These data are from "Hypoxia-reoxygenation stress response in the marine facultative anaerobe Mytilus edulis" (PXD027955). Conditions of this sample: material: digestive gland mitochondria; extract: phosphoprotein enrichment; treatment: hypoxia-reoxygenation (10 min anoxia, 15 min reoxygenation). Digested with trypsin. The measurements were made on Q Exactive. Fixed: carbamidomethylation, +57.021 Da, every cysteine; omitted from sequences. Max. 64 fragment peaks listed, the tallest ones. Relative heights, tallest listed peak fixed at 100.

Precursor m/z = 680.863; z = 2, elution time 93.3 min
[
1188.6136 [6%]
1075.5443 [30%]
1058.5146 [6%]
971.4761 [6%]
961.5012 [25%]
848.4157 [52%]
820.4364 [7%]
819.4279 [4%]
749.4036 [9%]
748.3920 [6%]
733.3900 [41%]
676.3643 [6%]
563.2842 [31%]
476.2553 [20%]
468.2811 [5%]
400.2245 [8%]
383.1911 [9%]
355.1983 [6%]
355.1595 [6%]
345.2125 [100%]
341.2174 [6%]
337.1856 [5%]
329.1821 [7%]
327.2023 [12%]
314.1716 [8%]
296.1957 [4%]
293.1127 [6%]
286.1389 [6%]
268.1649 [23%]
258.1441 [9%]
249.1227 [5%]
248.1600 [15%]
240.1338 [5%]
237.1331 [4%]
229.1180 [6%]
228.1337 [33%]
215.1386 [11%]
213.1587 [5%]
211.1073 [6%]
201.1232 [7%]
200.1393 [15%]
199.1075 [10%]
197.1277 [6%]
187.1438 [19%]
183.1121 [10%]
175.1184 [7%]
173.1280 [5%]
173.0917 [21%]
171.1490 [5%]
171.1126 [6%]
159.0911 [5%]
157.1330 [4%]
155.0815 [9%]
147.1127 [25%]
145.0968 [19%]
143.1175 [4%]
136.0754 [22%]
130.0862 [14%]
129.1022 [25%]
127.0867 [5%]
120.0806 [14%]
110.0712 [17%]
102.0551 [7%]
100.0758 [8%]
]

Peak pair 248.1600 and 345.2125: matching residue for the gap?
The distance between the peaks is 97.0525, which fits the residue mass of proline (P), 97.0528.

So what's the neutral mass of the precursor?
The calculation (m/z − 1.00728) × 2 returns 1359.711 Da.

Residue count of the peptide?
13 residues long.

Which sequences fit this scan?
ATLNLDGISMPTK
Certainty: 99%

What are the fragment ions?
mz,ion
147.1127,y1
248.1600,y2
345.2125,y3
476.2553,y4
563.2842,y5
676.3643,y6
733.3900,y7
848.4157,y8
961.5012,y9
1075.5443,y10
173.0917,b2
129.1022,y1-18
130.0862,y1-17
327.2023,y3-18
1058.5146,y10-17
155.0815,b2-18
268.1649,b3-18
383.1911,b4-17
145.0968,a2
143.1175,int. GI-28
171.1126,int. GI
173.1280,int. IS-28
183.1121,int. IS-18
187.1438,int. TL-28
197.1277,int. TL-18
199.1075,int. PT
200.1393,int. LN-28
201.1232,int. IS
215.1386,int. TL
228.1337,int. LN
229.1180,int. LD
240.1338,int. GIS-18
258.1441,int. GIS
286.1389,int. LDG
329.1821,int. TLN
341.2174,int. LNL

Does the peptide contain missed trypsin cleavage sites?
There are none.

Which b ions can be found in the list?
b2.

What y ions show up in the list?
y1, y2, y3, y4, y5, y6, y7, y8, y9 and y10.

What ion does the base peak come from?
Identity of m/z 345.2125: y3 - the last 3 residues (PTK), charge 1+.